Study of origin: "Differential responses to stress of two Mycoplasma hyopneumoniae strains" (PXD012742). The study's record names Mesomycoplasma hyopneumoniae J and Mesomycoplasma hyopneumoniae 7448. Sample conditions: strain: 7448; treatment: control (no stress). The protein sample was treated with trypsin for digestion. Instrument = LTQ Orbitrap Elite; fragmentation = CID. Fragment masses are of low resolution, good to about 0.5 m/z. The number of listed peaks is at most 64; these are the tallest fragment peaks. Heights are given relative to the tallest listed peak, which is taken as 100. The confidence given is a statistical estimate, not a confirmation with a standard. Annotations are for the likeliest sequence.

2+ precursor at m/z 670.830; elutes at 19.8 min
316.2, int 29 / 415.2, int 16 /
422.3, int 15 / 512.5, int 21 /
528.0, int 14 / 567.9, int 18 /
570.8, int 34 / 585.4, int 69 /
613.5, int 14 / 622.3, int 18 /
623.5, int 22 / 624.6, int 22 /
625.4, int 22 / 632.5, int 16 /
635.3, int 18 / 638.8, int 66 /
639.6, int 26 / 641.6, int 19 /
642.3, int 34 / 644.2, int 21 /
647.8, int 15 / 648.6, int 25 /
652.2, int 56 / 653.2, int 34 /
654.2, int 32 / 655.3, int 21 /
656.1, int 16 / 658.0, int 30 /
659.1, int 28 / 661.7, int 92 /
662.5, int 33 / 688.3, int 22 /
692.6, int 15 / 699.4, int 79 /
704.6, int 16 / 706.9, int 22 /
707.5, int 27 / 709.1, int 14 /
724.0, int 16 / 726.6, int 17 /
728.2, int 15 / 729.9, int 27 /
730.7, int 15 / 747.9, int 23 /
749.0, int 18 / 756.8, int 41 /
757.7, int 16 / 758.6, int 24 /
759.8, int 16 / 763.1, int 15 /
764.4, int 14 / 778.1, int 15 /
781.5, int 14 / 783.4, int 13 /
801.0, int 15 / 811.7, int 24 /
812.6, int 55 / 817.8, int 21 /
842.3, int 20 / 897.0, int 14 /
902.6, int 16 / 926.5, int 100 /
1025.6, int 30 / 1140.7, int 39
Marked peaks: 422.3 is y(3), 585.4 is y(4), 699.4 is y(5), 812.6 is y(6), 926.5 is y(7), 1025.6 is y(8), 1140.7 is y(9), 570.8 is y(9) 2+, 316.2 is b(3), 415.2 is b(4), 642.3 is b(6), 625.4 is b(6)-NH3, 902.6 is b(8)-NH3, 661.7 is precursor-H2O 2+
Peptide candidates:
- SIDVNLNYQM[Oxidation]K (99%)
Mods: oxidation on M10 | Molecular formula: C57H93N15O20S | Calculated mass: 1339.6442 Da | Cleavages seen: 7 of 10 | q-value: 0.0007 | Protein match: XAA-PRO aminopeptidase (pepP, Q4A929) | Location: 157-167